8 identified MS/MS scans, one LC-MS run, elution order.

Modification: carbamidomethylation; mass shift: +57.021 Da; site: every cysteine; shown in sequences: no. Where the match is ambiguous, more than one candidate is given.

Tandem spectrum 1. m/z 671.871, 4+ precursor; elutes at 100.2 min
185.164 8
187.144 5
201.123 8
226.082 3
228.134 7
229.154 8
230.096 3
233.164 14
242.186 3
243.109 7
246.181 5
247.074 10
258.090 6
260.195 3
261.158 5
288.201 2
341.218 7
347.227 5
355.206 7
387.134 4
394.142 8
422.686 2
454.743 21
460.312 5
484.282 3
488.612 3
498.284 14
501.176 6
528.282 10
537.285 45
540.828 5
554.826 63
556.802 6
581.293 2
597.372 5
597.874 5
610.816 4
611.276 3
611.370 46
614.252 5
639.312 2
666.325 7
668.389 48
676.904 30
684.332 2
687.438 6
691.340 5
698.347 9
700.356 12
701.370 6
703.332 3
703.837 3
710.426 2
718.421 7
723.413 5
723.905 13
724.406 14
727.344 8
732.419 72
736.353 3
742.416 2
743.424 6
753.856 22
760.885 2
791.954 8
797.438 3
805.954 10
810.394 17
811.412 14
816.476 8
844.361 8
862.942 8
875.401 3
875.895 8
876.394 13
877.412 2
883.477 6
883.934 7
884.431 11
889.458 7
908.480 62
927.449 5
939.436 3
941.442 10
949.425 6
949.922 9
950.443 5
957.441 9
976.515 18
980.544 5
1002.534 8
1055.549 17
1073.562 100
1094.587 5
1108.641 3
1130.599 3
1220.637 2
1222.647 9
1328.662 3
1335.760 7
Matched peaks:
LS internal: 201.123
LN internal: 228.134
y2-NH3+: 229.154
PC-CO internal: 230.096
b2+: 242.186
NQ internal: 243.109
y2+: 246.181
PC internal: 258.090
LLN internal: 341.218
y3+: 347.227
PCE internal: 387.134
y4+: 460.312
b13+++: 488.612
b9++: 498.284
PCEN internal: 501.176
y9-H2O++: 528.282
y9++: 537.285
b10++: 554.826
y10++: 610.816
b11++: 611.370
y11-NH3++: 666.325
b12++: 668.389
y6+: 687.438
b13-H2O++: 723.413
b13-NH3++: 723.905
b6-H2O+: 724.406
PCENLL internal: 727.344
b13++: 732.419
b6+: 742.416
b6+ M+1: 743.424
b14-NH3++: 797.438
b14++: 805.954
y7+: 816.476
y8+: 976.515
y9-H2O+: 1055.549
y9+: 1073.562
b10+: 1108.641
y10+: 1220.637
b12+: 1335.760
Sequences that fit:
1) KLSQERPGVLLNQFPCENLLTVK via the M+1 peak (high, 90%)

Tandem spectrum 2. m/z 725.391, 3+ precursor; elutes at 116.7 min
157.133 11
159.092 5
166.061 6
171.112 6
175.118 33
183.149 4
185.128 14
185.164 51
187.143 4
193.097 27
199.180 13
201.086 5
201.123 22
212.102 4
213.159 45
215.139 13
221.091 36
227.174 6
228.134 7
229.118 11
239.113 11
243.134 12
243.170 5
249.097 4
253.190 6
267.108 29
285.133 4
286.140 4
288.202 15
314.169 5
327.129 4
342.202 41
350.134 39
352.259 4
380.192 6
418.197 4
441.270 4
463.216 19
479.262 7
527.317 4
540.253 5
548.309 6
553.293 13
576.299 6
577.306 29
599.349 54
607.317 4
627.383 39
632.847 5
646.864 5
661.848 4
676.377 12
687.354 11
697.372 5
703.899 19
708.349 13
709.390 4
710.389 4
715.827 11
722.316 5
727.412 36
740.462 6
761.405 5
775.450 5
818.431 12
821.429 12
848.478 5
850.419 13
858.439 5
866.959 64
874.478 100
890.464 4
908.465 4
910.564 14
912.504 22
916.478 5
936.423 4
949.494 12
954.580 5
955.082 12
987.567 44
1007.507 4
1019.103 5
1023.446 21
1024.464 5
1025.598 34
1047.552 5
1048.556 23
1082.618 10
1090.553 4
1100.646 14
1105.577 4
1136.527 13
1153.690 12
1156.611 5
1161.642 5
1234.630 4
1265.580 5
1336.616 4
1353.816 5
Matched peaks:
y1+: 175.118
a2+: 185.164
GGP internal: 212.102
b2+: 213.159
PND internal: 327.129
b3+: 342.202
b4+: 441.270
y5+: 577.306
y6+: 676.377
y14++: 703.899
y15++: 761.405
y7+: 775.450
y16++: 818.431
y17-NH3++: 858.439
y17++: 866.959
y8+: 912.504
y9+: 1025.598
y10+: 1082.618
Sequences that fit:
1) LVEVPNDGGPLGIHVVPFSAR via the M+1 peak (high, 85%)

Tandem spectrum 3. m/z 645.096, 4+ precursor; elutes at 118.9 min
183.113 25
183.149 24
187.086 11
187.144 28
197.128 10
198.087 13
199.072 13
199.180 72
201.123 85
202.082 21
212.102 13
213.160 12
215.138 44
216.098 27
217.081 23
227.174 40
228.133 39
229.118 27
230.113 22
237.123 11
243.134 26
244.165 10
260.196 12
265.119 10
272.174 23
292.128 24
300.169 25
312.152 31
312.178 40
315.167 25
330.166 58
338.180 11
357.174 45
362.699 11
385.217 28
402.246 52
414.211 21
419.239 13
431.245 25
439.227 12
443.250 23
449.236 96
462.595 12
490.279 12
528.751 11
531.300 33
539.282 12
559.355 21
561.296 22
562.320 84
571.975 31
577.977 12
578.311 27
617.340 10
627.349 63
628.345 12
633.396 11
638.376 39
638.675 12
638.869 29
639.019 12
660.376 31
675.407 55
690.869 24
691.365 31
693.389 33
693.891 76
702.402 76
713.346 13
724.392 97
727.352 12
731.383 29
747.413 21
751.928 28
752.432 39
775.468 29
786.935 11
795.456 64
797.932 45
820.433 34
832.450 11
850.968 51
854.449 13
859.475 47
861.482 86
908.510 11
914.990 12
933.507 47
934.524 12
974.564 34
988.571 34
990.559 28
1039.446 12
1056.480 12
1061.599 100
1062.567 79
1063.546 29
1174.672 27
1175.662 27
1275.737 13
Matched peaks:
b2-H2O+: 183.113
TL-CO internal: 187.144
TL-H2O internal: 197.128
SQ-H2O internal: 198.087
SE-H2O internal: 199.072
LI-CO internal: 199.180
b2+: 201.123
SN internal: 202.082
QT-H2O internal: 212.102
TL internal: 215.138
SQ internal: 216.098
SE internal: 217.081
LI internal: 227.174
VQ internal: 228.133
QT internal: 230.113
EL internal: 243.134
LW-CO internal: 272.174
LW internal: 300.169
b3-H2O+: 312.152
y2+: 312.178
LSN internal: 315.167
b3+: 330.166
y6++: 431.245
b4+: 443.250
y3+: 449.236
y8++: 531.300
y4+: 562.320
y10++: 638.376
y5+: 675.407
y11-H2O++: 693.389
y11-NH3++: 693.891
y11++: 702.402
b7-H2O+: 713.346
y12++: 751.928
y12++ M+1: 752.432
y13-NH3++: 786.935
y13++: 795.456
y14-NH3++: 850.968
y14++: 859.475
y6+: 861.482
y15-NH3++: 914.990
y7+: 974.564
b10-H2O+: 1056.480
y8+: 1061.599
y9+: 1174.672
y10+: 1275.737
Sequences that fit:
1) LSELSNSQQSVQTLSLWLIHHR via the M+1 peak (high, 90%)

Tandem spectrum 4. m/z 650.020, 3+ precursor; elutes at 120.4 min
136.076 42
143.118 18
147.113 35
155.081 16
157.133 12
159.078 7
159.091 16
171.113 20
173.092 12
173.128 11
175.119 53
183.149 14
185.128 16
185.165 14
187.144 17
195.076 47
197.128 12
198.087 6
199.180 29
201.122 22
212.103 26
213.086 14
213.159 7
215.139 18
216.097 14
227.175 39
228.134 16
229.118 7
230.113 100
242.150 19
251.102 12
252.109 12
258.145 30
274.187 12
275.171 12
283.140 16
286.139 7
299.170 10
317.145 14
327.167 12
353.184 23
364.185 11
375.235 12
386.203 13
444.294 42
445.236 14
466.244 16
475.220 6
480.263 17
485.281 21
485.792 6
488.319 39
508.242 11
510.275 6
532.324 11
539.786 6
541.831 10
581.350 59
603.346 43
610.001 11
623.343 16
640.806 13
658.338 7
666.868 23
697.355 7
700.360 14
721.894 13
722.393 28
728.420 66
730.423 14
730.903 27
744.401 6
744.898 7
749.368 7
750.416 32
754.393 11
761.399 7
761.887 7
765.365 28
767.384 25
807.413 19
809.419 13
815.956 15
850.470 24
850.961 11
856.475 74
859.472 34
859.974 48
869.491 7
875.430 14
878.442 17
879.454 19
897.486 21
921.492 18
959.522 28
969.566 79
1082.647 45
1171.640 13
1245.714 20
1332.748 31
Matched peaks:
imm. Y: 136.076
GL-CO internal: 143.118
GL internal: 171.113
y1+: 175.119
LV-CO internal: 185.165
QS-H2O internal: 198.087
LL-CO internal: 199.180
b2-H2O+: 212.103
b2-NH3+: 213.086
LV internal: 213.159
QS internal: 216.097
LL internal: 227.175
b2+: 230.113
LQ internal: 242.150
SY internal: 251.102
SGL internal: 258.145
y2+: 274.187
GLQ internal: 299.170
b3+: 317.145
SYL internal: 364.185
QSGL internal: 386.203
y4+: 444.294
y8++: 485.281
y9++: 541.831
y5+: 581.350
y11++: 666.868
y12-H2O++: 721.894
y12-NH3++: 722.393
y6+: 728.420
y12++: 730.903
y14++: 815.956
y15-H2O++: 850.470
y15-NH3++: 850.961
y7+: 856.475
y15++: 859.472
y15++ M+1: 859.974
b16-NH3++: 878.442
y8+: 969.566
y9+: 1082.647
y10+: 1245.714
y11+: 1332.748
Sequences that fit:
1) TQSGLQSYLLQFHGLVR via the M+1 peak (high, 90%)

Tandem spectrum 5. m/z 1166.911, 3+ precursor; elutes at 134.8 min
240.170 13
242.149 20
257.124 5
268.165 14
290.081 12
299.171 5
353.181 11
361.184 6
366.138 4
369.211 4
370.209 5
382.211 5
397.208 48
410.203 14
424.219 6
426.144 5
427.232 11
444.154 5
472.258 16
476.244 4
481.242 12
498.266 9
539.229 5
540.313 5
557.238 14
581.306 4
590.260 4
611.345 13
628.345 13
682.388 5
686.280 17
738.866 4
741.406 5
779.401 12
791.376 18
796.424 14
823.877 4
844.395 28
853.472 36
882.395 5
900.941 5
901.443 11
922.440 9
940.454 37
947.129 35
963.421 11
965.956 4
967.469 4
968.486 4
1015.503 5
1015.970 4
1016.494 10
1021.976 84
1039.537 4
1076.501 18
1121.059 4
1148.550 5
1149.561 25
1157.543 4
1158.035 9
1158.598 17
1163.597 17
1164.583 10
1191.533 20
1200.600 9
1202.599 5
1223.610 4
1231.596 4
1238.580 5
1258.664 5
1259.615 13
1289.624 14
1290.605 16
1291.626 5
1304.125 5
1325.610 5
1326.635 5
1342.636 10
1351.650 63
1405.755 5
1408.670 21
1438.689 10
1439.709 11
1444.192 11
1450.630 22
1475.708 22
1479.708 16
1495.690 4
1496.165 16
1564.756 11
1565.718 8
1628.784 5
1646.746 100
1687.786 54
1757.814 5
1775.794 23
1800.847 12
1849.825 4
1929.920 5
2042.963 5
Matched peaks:
b2+: 242.149
AAN internal: 257.124
GPL internal: 268.165
QGL internal: 299.171
b3-NH3+: 353.181
GPLT internal: 369.211
b3+: 370.209
b4-NH3+: 410.203
b4+: 427.232
y4+: 472.258
y9-NH3++: 476.244
b5+: 540.313
b6+: 611.345
b7+: 682.388
b8-NH3+: 779.401
b8+: 796.424
y15++: 844.395
y8+: 853.472
y16++: 900.941
y16++ M+1: 901.443
y9+: 968.486
y18++: 1015.970
y10+: 1039.537
y20++: 1121.059
y21++: 1149.561
b12+: 1200.600
y11+: 1202.599
y23++: 1259.615
y12+: 1289.624
y25-H2O++: 1342.636
y25++: 1351.650
y26++: 1408.670
y27++: 1444.192
y13+: 1475.708
y28++: 1479.708
y30++: 1564.756
y31++: 1628.784
y15+: 1687.786
y16+: 1800.847
y17+: 1929.920
Sequences that fit:
1) LQQGLAANPSGYGPLTELPDWSYADGRPAPPMK via the M+1 peak (high, 90%)

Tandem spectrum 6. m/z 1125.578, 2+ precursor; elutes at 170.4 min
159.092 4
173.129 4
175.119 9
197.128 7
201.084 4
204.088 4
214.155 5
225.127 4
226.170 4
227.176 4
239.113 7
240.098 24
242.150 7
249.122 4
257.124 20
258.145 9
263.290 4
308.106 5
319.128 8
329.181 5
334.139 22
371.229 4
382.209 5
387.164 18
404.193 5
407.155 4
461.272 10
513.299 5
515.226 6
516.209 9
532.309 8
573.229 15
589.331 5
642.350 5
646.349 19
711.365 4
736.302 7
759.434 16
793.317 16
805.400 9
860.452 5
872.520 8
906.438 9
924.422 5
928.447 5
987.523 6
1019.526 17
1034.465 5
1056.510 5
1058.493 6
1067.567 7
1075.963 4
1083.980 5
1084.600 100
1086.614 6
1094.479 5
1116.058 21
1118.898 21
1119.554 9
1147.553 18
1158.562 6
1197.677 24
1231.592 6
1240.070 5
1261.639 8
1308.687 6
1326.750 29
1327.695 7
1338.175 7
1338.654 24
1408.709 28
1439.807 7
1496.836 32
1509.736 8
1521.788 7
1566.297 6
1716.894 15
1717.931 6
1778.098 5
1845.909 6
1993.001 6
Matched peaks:
IL internal: 227.176
b2-H2O+: 239.113
b2-NH3+: 240.098
b2+: 257.124
FEG internal: 334.139
b3-NH3+: 387.164
b3+: 404.193
EGYG internal: 407.155
y4+: 461.272
b4-H2O+: 515.226
b4-NH3+: 516.209
y5+: 532.309
b5-NH3+: 573.229
y6+: 646.349
b6-NH3+: 736.302
y7+: 759.434
b7-NH3+: 793.317
y8+: 872.520
b9-H2O+: 1034.465
y10-NH3+: 1067.567
y10+: 1084.600
precursor-H2O++: 1116.058
b10-H2O+: 1147.553
y11+: 1197.677
y13+: 1439.807
y14+: 1496.836
y16+: 1716.894
y18+: 1993.001
Sequences that fit:
1) QQFEGYGLEIPDILNASNLK via the M+1 peak (high, 90%)

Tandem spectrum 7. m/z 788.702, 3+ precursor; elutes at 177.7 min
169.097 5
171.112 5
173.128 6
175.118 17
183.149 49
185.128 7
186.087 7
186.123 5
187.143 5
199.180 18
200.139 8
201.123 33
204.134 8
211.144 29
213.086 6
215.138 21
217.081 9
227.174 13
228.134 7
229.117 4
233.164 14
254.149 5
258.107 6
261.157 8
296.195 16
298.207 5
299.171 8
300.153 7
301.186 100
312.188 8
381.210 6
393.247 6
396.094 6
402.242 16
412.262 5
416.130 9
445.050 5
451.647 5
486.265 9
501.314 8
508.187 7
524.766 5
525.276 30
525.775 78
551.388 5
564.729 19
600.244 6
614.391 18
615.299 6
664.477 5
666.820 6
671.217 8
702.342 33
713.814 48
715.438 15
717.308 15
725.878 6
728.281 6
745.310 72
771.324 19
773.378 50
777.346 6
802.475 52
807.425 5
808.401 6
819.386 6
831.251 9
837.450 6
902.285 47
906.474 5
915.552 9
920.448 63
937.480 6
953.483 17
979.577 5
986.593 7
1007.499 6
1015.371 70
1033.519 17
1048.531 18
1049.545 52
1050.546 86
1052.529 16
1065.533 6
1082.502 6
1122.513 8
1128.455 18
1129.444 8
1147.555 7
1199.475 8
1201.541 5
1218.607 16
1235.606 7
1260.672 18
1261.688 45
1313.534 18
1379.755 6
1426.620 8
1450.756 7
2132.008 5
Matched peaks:
y2-H2O+: 186.123
y2+: 204.134
LAN internal: 299.171
y3+: 301.186
b6-NH3++: 416.130
b7-NH3++: 451.647
y5+: 486.265
b8-NH3++: 508.187
b9-NH3++: 564.729
b10-NH3++: 600.244
y6+: 615.299
b5-NH3+: 671.217
y7+: 702.342
b12-NH3++: 713.814
y8+: 773.378
b6-NH3+: 831.251
b7-NH3+: 902.285
y9+: 920.448
b8-NH3+: 1015.371
y10+: 1033.519
b9-NH3+: 1128.455
y11+: 1147.555
b10-NH3+: 1199.475
y12+: 1218.607
b11-NH3+: 1313.534
b12-NH3+: 1426.620
Sequences that fit:
1) CHDFQCALLANLFASEGQPGK via the M+1 peak (high, 90%)

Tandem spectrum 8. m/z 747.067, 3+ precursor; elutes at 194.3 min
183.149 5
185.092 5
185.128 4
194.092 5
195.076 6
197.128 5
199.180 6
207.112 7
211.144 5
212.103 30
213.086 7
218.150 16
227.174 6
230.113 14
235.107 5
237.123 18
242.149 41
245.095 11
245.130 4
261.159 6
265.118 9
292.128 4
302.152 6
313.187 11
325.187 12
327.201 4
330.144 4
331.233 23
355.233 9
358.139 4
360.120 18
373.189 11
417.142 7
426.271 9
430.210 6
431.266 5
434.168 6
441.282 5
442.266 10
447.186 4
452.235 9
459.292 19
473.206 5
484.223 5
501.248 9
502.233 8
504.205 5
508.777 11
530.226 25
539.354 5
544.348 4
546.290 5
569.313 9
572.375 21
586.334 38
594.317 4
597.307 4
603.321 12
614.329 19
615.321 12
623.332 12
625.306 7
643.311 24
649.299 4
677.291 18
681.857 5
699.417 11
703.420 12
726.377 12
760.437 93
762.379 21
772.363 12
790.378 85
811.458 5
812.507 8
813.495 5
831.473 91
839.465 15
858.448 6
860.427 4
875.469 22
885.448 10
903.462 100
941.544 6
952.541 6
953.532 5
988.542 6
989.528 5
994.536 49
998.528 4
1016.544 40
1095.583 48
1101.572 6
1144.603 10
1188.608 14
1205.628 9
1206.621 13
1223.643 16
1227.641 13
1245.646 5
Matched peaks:
a2+: 183.149
LA internal: 185.128
LI-CO internal: 199.180
YA-CO internal: 207.112
b2+: 211.144
QT-H2O internal: 212.103
y2+: 218.150
LI internal: 227.174
QT internal: 230.113
YA internal: 235.107
TY-CO internal: 237.123
IQ internal: 242.149
PM(ox) internal: 245.095
ML internal: 245.130
LF internal: 261.159
TY internal: 265.118
YAG internal: 292.128
GML internal: 302.152
QLA internal: 313.187
y3+: 331.233
LIQ internal: 355.233
PM(ox)D internal: 360.120
MLQ internal: 373.189
PM(ox)DG internal: 417.142
LQLA internal: 426.271
GMLQ internal: 430.210
GLFL internal: 431.266
y4-H2O+: 441.282
y4-NH3+: 442.266
y4+: 459.292
b4+: 473.206
a5+: 502.233
b5+: 530.226
y5+: 572.375
y11-H2O++: 603.321
b6-H2O+: 625.306
b6+: 643.311
PM(ox)DGLF internal: 677.291
y6+: 703.420
b7-CH4SO+: 726.377
y7+: 760.437
a7+: 762.379
b7-H2O+: 772.363
b7+: 790.378
y8+: 831.473
b8-CH4SO+: 839.465
a8+: 875.469
b8-H2O+: 885.448
b8+: 903.462
y9+: 994.536
b9-H2O+: 998.528
b9+: 1016.544
y10+: 1095.583
b10+: 1144.603
y11-H2O+: 1205.628
y11-NH3+: 1206.621
y11+: 1223.643
b11-H2O+: 1227.641
b11+: 1245.646
Sequences that fit:
1) LPM(ox)DGLFLIQTYAGMLQLAK (very high, 98%)

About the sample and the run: The biological source of the sample is Homo sapiens. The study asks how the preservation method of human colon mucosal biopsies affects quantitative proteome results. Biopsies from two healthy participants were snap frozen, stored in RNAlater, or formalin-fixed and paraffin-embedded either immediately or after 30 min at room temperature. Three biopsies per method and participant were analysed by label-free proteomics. Sample details: material: colon mucosal biopsy (sigmoid colon); clinical group: healthy; treatment: RNAlater; time: 0 min before stabilization; method: label-free nanoLC-MS/MS, Q Exactive Plus, positive HCD. The proteins were cleaved with trypsin. Fragmentation by HCD.